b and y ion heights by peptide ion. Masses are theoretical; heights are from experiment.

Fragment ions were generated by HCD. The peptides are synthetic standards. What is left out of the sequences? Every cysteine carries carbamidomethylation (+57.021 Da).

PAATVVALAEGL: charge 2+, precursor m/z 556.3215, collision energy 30
```text
#1 132.102;810 <y_1>
#2 169.097;80 <b_2>
#3 189.123;1000 <y_2>
#4 240.134;280 <b_3>
#5 318.166;220 <y_3>
#6 341.182;200 <b_4>
#7 389.203;160 <y_4>
#8 440.250;390 <b_5>
#9 502.287;70 <y_5>
#10 539.319;390 <b_6>
#11 573.324;60 <y_6>
#12 610.356;910 <b_7>
#13 723.440;380 <b_8>
#14 794.477;190 <b_9>
#15 980.541;60 <b_11>
```

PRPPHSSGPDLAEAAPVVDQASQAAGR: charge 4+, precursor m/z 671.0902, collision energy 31
```text
#1 175.119;30 <y_1>
#2 232.140;100 <y_2>
#3 254.161;130 <b_2>
#4 303.178;100 <y_3>
#5 374.215;160 <y_4>
#6 404.876;20 <b_12³⁺>
#7 447.890;50 <b_13³⁺>
#8 471.569;80 <b_14³⁺>
#9 495.248;70 <b_15³⁺>
#10 502.273;100 <y_5>
#11 514.749;90 <b_10²⁺>
#12 527.599;40 <b_16³⁺>
#13 560.622;10 <b_17³⁺>
#14 571.291;130 <b_11²⁺>
#15 585.326;20 <b_5>
#16 589.305;490 <y_6>
#17 599.812;110 <y_12²⁺>
#18 606.810;190 <b_12²⁺>
#19 631.987;10 <b_19³⁺>
#20 660.342;350 <y_7>
#21 670.849;150 <y_14²⁺>
#22 671.331;670 <b_13²⁺>
#23 698.352;50 <b_21³⁺>
#24 706.849;500 <b_14²⁺>
#25 742.368;1000 <b_15²⁺>
#26 759.390;20 <b_7>
#27 788.401;140 <y_8>
#28 790.894;130 <b_16²⁺>
#29 827.431;10 <y_17²⁺>
#30 840.429;340 <b_17²⁺>
#31 889.963;90 <b_18²⁺>
#32 903.428;280 <y_9>
#33 947.476;70 <b_19²⁺>
#34 1002.496;140 <y_10>
#35 1011.506;20 <b_20²⁺>
#36 1028.491;30 <b_10>
#37 1101.565;20 <y_11>
#38 1198.617;80 <y_12>
#39 1212.612;10 <b_12>
#40 1483.729;30 <b_15>
```

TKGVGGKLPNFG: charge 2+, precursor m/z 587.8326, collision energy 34
```text
#1 223.108;210 <y_2>
#2 230.150;890 <b_2>
#3 287.171;210 <b_3>
#4 337.151;80 <y_3>
#5 371.235;10 <b_8²⁺>
#6 386.240;150 <b_4>
#7 419.761;40 <b_9²⁺>
#8 434.203;1000 <y_4>
#9 443.261;30 <b_5>
#10 476.782;70 <b_10²⁺>
#11 500.283;30 <b_6>
#12 537.309;240 <y_11²⁺>
#13 547.287;220 <y_5>
#14 550.317;70 <b_11²⁺>
#15 628.378;70 <b_7>
#16 675.382;30 <y_6>
#17 732.404;70 <y_7>
#18 741.462;140 <b_8>
#19 789.425;360 <y_8>
#20 838.515;20 <b_9>
#21 888.494;90 <y_9>
#22 945.515;450 <y_10>
#23 952.557;50 <b_10>
```

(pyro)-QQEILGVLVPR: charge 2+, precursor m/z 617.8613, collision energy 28
```text
#1 175.119;30 <y_1>
#2 240.098;180 <b_2>
#3 272.172;510 <y_2>
#4 369.140;670 <b_3>
#5 371.240;280 <y_3>
#6 482.225;540 <b_4>
#7 484.324;350 <y_4>
#8 583.393;100 <y_5>
#9 595.309;180 <b_5>
#10 640.414;1000 <y_6>
#11 652.330;270 <b_6>
#12 751.398;180 <b_7>
#13 753.498;580 <y_7>
#14 864.483;40 <b_8>
#15 866.582;50 <y_8>
#16 995.625;20 <y_9>
```

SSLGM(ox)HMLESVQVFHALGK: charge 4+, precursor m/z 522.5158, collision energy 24
```text
#1 175.071;300 <b_2>
#2 204.134;30 <y_2>
#3 288.155;20 <b_3>
#4 336.695;30 <y_6²⁺>
#5 380.659;10 <b_7²⁺>
#6 386.229;30 <y_7²⁺>
#7 388.255;30 <y_4>
#8 437.202;20 <b_8²⁺>
#9 450.259;50 <y_8²⁺>
#10 499.793;30 <y_9²⁺>
#11 501.723;20 <b_9²⁺>
#12 525.314;60 <y_5>
#13 532.617;50 <y_14³⁺>
#14 543.309;80 <y_10²⁺>
#15 545.239;20 <b_10²⁺>
#16 581.629;50 <y_15³⁺>
#17 600.636;790 <y_16³⁺>
#18 607.830;90 <y_11²⁺>
#19 629.271;10 <b_6>
#20 638.331;1000 <y_17³⁺>
#21 664.372;80 <y_12²⁺>
#22 667.341;170 <y_18³⁺>
#23 672.383;90 <y_6>
#24 729.892;30 <y_13²⁺>
#25 771.451;90 <y_7>
#26 798.422;50 <y_14²⁺>
#27 899.510;50 <y_8>
```

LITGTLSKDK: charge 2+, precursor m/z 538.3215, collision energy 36
```text
#1 147.113;160 <y_1>
#2 227.175;240 <b_2>
#3 262.140;190 <y_2>
#4 328.223;10 <b_3>
#5 346.203;20 <y_6²⁺>
#6 390.235;90 <y_3>
#7 425.237;80 <y_8²⁺>
#8 477.267;200 <y_4>
#9 481.779;40 <y_9²⁺>
#10 590.351;100 <y_5>
#11 691.398;70 <y_6>
#12 748.420;240 <y_7>
#13 849.468;1000 <y_8>
#14 962.552;70 <y_9>
```

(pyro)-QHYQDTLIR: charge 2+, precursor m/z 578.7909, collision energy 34
```text
#1 175.119;140 <y_1>
#2 249.098;1000 <b_2>
#3 288.203;50 <y_2>
#4 401.287;40 <y_3>
#5 412.162;170 <b_3>
#6 502.335;190 <y_4>
#7 523.275;20 <y_8²⁺>
#8 540.220;40 <b_4>
#9 617.362;190 <y_5>
#10 655.247;40 <b_5>
#11 745.420;250 <y_6>
#12 908.484;250 <y_7>
```

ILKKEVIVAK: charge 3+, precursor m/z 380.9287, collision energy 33
```text
#1 147.113;810 <y_1>
#2 215.655;20 <y_4²⁺>
#3 218.150;1000 <y_2>
#4 227.175;110 <b_2>
#5 242.186;200 <b_4²⁺>
#6 306.708;10 <b_5²⁺>
#7 317.218;610 <y_3>
#8 355.270;20 <b_3>
#9 356.242;20 <b_6²⁺>
#10 393.758;110 <y_7²⁺>
#11 430.302;360 <y_4>
#12 457.805;470 <y_8²⁺>
#13 483.365;20 <b_4>
#14 514.347;200 <y_9²⁺>
#15 529.371;190 <y_5>
#16 612.408;130 <b_5>
#17 658.413;410 <y_6>
#18 711.476;230 <b_6>
#19 786.508;720 <y_7>
#20 824.560;30 <b_7>
#21 914.603;50 <y_8>
```

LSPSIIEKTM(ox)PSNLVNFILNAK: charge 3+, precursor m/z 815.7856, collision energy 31
```text
#1 147.113;364 <y_1>
#2 201.123;515 <b_2>
#3 298.176;424 <b_3>
#4 332.193;636 <y_3>
#5 353.218;242 <y_6²⁺>
#6 445.277;424 <y_4>
#7 558.361;212 <y_5>
#8 665.380;273 <y_12²⁺>
#9 705.429;273 <y_6>
#10 819.472;1000 <y_7>
#11 853.469;303 <y_15²⁺>
#12 917.990;242 <y_16²⁺>
#13 918.541;788 <y_8>
#14 974.532;697 <y_17²⁺>
#15 1031.074;242 <y_18²⁺>
#16 1057.582;121 <b_19²⁺>
#17 1074.590;394 <y_19²⁺>
#18 1114.603;151 <b_20²⁺>
#19 1123.117;333 <y_20²⁺>
#20 1145.668;182 <y_10>
#21 1232.700;121 <y_11>
#22 1329.753;424 <y_12>
```